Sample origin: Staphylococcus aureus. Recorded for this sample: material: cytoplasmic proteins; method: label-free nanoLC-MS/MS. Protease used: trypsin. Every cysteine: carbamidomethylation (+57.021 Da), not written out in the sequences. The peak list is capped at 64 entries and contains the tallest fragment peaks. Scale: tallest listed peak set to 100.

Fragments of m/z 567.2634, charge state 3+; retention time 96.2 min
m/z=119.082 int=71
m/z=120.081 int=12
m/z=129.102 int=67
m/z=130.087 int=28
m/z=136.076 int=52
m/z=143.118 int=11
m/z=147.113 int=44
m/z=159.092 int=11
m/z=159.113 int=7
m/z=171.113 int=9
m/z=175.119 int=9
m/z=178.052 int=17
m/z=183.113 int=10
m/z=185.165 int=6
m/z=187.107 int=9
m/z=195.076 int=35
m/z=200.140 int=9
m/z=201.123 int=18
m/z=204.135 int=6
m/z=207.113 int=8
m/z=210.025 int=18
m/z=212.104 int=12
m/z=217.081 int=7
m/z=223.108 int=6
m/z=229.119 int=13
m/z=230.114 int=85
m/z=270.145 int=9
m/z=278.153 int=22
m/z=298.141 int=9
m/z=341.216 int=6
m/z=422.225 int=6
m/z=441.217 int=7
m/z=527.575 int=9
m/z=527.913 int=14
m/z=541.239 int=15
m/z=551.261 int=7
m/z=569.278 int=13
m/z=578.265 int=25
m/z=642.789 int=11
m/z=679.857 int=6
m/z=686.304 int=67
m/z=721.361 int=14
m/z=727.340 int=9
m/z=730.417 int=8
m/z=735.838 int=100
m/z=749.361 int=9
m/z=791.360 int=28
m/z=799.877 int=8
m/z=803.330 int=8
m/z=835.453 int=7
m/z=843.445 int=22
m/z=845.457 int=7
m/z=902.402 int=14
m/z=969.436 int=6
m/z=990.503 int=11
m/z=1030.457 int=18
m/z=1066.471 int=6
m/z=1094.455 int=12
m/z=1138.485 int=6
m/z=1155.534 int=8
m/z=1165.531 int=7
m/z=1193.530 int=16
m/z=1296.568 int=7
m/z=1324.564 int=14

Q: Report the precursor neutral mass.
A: It comes to 1698.768 Da, via (m/z − 1.00728) × 3.

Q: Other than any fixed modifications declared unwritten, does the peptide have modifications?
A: None to report.

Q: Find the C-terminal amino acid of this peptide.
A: Lysine, symbol K.

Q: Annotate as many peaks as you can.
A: 147.11 y1 +K | 278.15 y2 +M | 441.22 y3 +Y | 569.28 y4 +Q | 969.44 y7 +ERD | 1155.53 y8 +W | 578.27 y8(2+) | 642.79 y9(2+) +E | 686.30 y10(2+) +S | 735.84 y11(2+) +V | 799.88 y12(2+) +Q | 230.11 b2 +TQ | 129.10 y1-H2O | 130.09 y1-NH3 | 551.26 y4-H2O | 791.36 y12-NH3(2+) | 212.10 b2-H2O | 159.11 int VS-CO | 187.11 int VS | 217.08 int SE | 136.08 Y immonium | 159.09 W immonium

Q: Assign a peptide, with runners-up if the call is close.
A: TQVSEWERDQYMK (confidence 0.99)

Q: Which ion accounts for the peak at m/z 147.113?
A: That peak, m/z 147.113, is y1: the last residue (K), charge 1+.

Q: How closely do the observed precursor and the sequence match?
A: The theoretical m/z is 567.2630, which gives an error of +0.7 ppm.

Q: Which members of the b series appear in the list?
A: b2.